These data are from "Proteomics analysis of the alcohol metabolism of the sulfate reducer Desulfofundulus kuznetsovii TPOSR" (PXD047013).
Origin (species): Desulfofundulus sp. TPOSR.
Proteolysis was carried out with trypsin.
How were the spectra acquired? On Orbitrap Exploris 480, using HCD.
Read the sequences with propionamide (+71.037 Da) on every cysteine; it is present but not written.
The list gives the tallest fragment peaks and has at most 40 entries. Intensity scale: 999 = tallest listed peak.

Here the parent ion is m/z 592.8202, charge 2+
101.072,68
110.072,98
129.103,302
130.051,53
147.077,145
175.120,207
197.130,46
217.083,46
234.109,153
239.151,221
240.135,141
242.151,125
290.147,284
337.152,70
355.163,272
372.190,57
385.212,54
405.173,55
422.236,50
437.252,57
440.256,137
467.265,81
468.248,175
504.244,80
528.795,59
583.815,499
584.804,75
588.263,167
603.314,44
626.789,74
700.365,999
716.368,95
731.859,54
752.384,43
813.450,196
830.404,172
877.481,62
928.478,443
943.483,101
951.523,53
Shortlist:
1. QKDLPVVDDR - 0.99
Mods: none
Theoretical neutral mass: 1183.6197 Da
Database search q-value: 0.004
Protein: Succinate--CoA ligase [ADP-forming] subunit beta (sucC, A0A1M6BK30)
Residues: 214-223
Precursor neutral mass: 1183.626 Da
Residues whose order the peaks leave open: none
Interpreted peaks: [(175.120, "y1"), (290.147, "y2"), (405.173, "y3"), (504.244, "y4"), (603.314, "y5"), (700.365, "y6"), (813.450, "y7"), (928.478, "y8"), (528.795, "y9(2+)"), (372.190, "b3"), (239.151, "b2-18"), (240.135, "b2-17"), (355.163, "b3-17"), (467.265, "b4-18"), (468.248, "b4-17"), (877.481, "b8-18"), (101.072, "a1"), (583.815, "parent-18(2+)"), (197.130, "int(PV)")]
Another precursor seems to contribute: AGLLNKPAGESQ, 2+, precursor 592.82. Ions: y1 147.077, y2 234.109, b3 242.151, y6 588.263, y8 830.404, y9 943.483